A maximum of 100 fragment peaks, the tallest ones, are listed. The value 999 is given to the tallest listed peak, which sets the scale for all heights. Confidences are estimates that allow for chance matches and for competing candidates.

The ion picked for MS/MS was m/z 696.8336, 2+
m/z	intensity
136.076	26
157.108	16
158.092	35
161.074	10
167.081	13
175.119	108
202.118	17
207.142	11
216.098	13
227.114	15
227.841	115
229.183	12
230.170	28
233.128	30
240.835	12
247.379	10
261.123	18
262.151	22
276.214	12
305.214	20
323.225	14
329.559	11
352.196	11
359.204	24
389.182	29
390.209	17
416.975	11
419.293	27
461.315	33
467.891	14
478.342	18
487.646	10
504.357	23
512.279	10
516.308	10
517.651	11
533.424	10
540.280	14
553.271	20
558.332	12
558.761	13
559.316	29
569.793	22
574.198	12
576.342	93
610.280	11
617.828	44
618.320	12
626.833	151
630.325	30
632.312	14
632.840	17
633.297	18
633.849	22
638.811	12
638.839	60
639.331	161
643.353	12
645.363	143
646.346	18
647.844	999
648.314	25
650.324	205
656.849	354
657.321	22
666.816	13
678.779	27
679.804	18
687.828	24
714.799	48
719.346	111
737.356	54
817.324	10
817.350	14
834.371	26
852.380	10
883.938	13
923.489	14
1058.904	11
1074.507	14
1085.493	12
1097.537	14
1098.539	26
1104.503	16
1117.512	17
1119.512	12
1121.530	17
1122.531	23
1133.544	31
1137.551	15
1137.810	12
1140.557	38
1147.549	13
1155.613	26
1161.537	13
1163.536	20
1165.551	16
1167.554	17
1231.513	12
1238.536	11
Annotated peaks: [(175.12, "y1"), (262.15, "y2"), (390.21, "y3"), (553.27, "y4"), (650.32, "y5"), (817.32, "y6"), (461.32, "b1"), (576.34, "b2"), (157.11, "y1-18"), (158.09, "y1-17"), (632.31, "y5-18"), (633.30, "y5-17"), (719.35, "y6-98"), (834.37, "y7-98"), (558.33, "b2-18"), (559.32, "b2-17"), (645.36, "b3-98"), (647.84, "precursor-98^2"), (687.83, "precursor-18^2"), (216.10, "internal QS"), (233.13, "internal PY-28"), (261.12, "internal PY"), (389.18, "internal PYQ"), (136.08, "immonium Y"), (305.21, "whole tag")]
Sequence: [TMTpro]-RDS[Phospho]PYQSR
Certainty: 0.99
Modifications: a TMTpro tag on the N-terminus and phosphorylation on S3; Monoisotopic mass: 1391.6519 Da; Error: +0.5 ppm; Matched intensity: 50%; Organism: Homo sapiens; Precursor neutral mass: 1391.653 Da

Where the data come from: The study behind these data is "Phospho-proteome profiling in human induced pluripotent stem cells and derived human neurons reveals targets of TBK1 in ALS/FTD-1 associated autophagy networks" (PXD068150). The specimen is from Homo sapiens. The sample: method: TMTpro 18-plex, Orbitrap HCD MS2. The protease here was trypsin. Method used for fragmentation: HCD.